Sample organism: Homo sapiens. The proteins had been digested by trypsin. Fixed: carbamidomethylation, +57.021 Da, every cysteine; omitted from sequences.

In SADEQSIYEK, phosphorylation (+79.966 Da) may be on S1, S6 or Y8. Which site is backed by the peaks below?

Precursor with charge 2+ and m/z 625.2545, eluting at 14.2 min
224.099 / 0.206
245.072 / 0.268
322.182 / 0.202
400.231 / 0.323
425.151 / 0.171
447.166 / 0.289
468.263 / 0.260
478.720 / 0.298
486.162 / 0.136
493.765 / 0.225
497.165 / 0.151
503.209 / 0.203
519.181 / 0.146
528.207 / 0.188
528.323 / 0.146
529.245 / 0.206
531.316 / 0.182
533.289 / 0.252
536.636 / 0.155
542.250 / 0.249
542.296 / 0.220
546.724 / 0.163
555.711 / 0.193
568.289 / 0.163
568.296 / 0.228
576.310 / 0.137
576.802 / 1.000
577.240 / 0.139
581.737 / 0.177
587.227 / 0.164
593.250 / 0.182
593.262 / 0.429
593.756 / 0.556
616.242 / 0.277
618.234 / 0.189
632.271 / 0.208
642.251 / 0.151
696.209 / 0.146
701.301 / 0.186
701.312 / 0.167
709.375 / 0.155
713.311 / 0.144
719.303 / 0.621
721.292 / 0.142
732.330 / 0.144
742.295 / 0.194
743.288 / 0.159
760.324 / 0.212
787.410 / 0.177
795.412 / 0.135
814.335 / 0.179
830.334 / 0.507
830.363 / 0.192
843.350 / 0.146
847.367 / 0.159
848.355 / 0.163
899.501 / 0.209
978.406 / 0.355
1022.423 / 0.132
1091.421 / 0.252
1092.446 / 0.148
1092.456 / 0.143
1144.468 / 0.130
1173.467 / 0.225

Ion(s) y3 at 519.181, b6 at 618.234 and y4 at 632.271: match for Y8, no match for S6. The ions y4 at 632.271, y5 at 719.303 and y8 at 1091.421 fit Y8 and not S1. The residue carrying it is Y8: SADEQSIY[Phospho]EK.

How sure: near certain, 99%
What each peak is:
m/z 519.181: y3 +Y[Phospho]EK
m/z 632.271: y4 +I
m/z 719.303: y5 +S
m/z 847.367: y6 +Q
m/z 1091.421: y8 +DE
m/z 581.737: y9^2 +A
m/z 618.234: b6
m/z 701.301: y5-H2O
m/z 830.334: y6-NH3
m/z 1144.468: y9-H2O
m/z 713.311: b7-H2O
m/z 616.242: precursor-H2O^2
m/z 486.162: internal IY[Phospho]E